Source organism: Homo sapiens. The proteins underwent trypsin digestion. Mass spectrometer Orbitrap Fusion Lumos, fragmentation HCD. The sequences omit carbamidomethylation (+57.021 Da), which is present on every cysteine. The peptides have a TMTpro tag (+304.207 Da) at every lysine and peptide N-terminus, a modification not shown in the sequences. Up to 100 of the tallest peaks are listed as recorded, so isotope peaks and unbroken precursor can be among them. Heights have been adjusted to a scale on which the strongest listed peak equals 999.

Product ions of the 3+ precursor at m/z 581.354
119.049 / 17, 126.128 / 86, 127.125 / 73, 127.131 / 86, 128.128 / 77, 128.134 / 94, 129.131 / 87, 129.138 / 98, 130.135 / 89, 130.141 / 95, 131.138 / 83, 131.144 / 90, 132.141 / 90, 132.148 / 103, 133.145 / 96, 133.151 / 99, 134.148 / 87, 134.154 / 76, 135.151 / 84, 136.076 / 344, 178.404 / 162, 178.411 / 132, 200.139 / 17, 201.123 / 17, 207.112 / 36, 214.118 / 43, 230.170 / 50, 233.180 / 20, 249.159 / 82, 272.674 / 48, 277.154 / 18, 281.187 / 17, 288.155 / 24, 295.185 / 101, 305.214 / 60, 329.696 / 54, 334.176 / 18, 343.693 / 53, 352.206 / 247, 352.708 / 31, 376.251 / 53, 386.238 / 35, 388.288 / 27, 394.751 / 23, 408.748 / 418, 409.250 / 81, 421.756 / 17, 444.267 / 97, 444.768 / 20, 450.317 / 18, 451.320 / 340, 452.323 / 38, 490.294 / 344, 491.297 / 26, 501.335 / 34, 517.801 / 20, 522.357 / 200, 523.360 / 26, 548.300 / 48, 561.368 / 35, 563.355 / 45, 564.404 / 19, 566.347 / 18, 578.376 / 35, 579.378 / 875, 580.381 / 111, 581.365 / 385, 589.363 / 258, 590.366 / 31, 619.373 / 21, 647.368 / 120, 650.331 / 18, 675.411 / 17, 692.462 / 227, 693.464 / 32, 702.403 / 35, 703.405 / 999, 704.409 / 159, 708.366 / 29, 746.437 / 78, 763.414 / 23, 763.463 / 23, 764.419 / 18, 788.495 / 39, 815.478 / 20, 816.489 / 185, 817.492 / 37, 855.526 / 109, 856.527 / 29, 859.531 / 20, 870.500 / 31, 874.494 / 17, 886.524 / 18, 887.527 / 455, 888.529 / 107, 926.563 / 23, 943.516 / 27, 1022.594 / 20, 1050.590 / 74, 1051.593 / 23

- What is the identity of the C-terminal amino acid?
  Lysine, i.e. K.

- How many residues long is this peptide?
  Length: 11 residues.

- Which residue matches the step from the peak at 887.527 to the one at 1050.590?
  The observed gap, 163.063, agrees with the residue mass of tyrosine (Y), 163.063.

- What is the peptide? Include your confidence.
  ANVNLAYLGAK
Match confidence: very strong

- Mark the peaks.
  m/z 126.13: reporter ion
m/z 127.13: reporter ion
m/z 127.13: reporter ion
m/z 128.13: reporter ion
m/z 128.13: reporter ion
m/z 129.13: reporter ion
m/z 129.14: reporter ion
m/z 130.14: reporter ion
m/z 130.14: reporter ion
m/z 131.14: reporter ion
m/z 131.14: reporter ion
m/z 132.14: reporter ion
m/z 132.15: reporter ion
m/z 133.15: reporter ion
m/z 133.15: reporter ion
m/z 134.15: reporter ion
m/z 134.15: reporter ion
m/z 135.15: reporter ion
m/z 136.08: Imm-Y
m/z 214.12: internal NV
m/z 249.16: internal YL-CO
m/z 277.15: internal YL
m/z 305.21: cleaved tag
m/z 334.18: internal YLG
m/z 376.25: b1
m/z 451.32: y1
m/z 452.32: y1+i
m/z 490.29: b2
m/z 491.30: b2+i
m/z 522.36: y2
m/z 523.36: y2+i
m/z 561.37: a3
m/z 579.38: y3
m/z 580.38: y3+i
m/z 589.36: b3
m/z 590.37: b3+i
m/z 675.41: a4
m/z 692.46: y4
m/z 693.46: y4+i
m/z 703.41: b4
m/z 704.41: b4+i
m/z 788.50: a5
m/z 816.49: b5
m/z 817.49: b5+i
m/z 855.53: y5
m/z 856.53: y5+i
m/z 859.53: a6
m/z 870.50: b6-NH3
m/z 887.53: b6
m/z 888.53: b6+i
m/z 926.56: y6
m/z 1022.59: a7
m/z 1050.59: b7
m/z 1051.59: b7+i

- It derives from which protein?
  RNA-binding protein 24 (RBM24, Q9BX46), residues 81 to 91 (other genes whose proteins hold it: 1).

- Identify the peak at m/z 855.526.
  m/z 855.526 is identified as y5, representing the last 5 residues (YLGAK), charge 1+.